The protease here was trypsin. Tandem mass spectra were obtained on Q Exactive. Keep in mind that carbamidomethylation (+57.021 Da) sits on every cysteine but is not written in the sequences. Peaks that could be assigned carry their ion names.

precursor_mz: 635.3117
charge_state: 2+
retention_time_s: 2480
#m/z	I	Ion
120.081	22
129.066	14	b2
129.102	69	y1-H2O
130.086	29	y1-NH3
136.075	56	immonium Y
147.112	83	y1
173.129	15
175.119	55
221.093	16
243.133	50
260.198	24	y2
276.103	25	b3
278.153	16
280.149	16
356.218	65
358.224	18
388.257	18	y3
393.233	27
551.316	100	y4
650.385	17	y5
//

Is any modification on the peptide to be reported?
Yes, the peptide bears oxidation on M3.

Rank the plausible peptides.
GAM(ox)TNEVYQIK - secure, 99%

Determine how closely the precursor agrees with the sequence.
The mass error is +1.4 ppm, as the calculated m/z is 635.3108.

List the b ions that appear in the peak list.
b2 and b3.